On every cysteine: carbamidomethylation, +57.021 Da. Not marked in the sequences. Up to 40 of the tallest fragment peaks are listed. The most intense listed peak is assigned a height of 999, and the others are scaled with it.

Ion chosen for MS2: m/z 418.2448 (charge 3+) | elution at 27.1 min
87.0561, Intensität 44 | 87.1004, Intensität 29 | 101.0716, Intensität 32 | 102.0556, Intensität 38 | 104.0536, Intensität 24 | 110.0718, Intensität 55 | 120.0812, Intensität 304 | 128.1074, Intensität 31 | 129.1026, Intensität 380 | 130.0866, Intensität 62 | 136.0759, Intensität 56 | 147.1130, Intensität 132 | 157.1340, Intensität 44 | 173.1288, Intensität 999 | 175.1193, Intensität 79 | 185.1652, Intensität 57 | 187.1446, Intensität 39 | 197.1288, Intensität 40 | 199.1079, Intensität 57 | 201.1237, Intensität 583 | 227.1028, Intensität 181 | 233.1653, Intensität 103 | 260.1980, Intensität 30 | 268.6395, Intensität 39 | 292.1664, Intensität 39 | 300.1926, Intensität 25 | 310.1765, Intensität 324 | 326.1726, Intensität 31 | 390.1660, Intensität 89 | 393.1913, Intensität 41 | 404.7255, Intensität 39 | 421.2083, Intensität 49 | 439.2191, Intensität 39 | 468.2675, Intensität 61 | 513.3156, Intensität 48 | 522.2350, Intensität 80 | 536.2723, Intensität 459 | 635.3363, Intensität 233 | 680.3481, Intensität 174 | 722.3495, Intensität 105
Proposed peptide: FIAIKPDGVHR
Probability correct: 65%
Measured neutral mass: 1251.713 Da
Identified fragments: imm F 120.0812, y6+ 680.3481, a2+ 233.1653, y1+ 175.1193, y4+ 468.2675, imm H 110.0718, y7++ 404.7255

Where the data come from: The enzyme used for digestion was trypsin. Fragmentation used: HCD.